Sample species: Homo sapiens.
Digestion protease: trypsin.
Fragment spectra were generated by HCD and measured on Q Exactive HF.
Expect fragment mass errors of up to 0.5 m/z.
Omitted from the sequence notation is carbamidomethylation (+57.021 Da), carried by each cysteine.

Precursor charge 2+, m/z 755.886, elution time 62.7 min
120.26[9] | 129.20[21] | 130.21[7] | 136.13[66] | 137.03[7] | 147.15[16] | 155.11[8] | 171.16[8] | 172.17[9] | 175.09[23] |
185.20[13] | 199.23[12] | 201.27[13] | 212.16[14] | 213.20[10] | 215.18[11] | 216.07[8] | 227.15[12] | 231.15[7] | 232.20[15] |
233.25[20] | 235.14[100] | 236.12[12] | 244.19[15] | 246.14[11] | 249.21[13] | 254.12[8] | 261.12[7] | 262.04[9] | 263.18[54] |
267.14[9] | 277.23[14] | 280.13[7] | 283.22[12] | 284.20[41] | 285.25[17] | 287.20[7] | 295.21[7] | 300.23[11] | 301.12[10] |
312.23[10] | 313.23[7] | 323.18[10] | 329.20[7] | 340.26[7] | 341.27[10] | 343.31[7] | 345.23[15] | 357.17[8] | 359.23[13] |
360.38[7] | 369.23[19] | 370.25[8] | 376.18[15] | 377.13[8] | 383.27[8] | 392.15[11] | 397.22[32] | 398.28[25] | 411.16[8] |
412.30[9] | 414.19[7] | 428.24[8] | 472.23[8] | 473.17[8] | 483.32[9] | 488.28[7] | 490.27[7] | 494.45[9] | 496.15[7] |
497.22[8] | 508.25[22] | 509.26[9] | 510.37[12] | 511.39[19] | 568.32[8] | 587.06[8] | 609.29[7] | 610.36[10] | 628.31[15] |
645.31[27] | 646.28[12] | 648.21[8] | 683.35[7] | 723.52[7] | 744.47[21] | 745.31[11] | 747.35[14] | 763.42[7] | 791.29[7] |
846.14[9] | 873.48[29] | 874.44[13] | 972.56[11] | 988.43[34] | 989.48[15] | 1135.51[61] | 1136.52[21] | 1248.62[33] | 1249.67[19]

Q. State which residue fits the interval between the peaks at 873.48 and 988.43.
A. The separation is 114.95, consistent with aspartate (D) at residue mass 115.03.

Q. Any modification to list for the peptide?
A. No, none.

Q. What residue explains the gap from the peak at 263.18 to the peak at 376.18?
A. Peak-to-peak difference 113.00; matches leucine or isoleucine (L/I), residue mass 113.08.

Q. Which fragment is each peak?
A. {"235.14": "a2", "1135.51": "y9", "263.18": "b2", "988.43": "y8", "1248.62": "y10", "873.48": "y7", "645.31": "y5", "175.09": "y1", "508.25": "y4", "1136.52": "y9 M+1", "744.47": "y6", "1249.67": "y10 M+1", "628.31": "y5-NH3", "376.18": "b3", "345.23": "y3", "989.48": "y8 M+1", "232.20": "y2", "874.44": "y7 M+1", "646.28": "y5 M+1", "745.31": "y6 M+1", "610.36": "a5", "509.26": "y4 M+1", "568.32": "y9²⁺", "428.24": "y7-H2O²⁺", "490.27": "y4-H2O"}

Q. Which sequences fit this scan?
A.
1) YVIFDEVHYLGR (very high, 99%)

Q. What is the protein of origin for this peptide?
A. Probable ATP-dependent RNA helicase DDX60-like (DDX60L, Q5H9U9), residues 865 to 876.

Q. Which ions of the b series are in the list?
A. b2 and b3.